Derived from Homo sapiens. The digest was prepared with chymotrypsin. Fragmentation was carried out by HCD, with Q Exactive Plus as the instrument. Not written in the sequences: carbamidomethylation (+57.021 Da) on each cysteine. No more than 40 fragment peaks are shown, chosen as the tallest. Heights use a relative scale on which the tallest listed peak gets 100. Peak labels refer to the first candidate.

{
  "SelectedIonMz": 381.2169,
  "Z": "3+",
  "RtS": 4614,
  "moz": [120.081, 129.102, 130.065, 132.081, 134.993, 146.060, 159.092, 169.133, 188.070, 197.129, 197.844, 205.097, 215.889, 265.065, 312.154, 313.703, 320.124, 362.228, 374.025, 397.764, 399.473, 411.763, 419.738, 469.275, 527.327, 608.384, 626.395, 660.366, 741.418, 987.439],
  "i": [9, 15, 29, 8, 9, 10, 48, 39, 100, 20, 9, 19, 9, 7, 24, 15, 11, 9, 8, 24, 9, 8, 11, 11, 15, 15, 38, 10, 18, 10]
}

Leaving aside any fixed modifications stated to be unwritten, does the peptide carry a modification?
No, nothing to report.

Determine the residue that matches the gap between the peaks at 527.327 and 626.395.
Observed 99.068, residue mass 99.068, matched to valine (V).

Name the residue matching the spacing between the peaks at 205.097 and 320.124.
The step is 115.027; aspartate (D) has residue mass 115.027 and matches it.

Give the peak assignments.
159.092 (imm(W)); 205.097 (y1); 312.154 (internal-PVD); 313.703 (b5^2); 320.124 (y2); 362.228 (b6^2); 411.763 (b7^2); 419.738 (y7-H2O^2); 469.275 (b8^2); 527.327 (b4); 608.384 (b5-H2O); 626.395 (b5)

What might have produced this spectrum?
ERIKVPVDW
Probability: 99%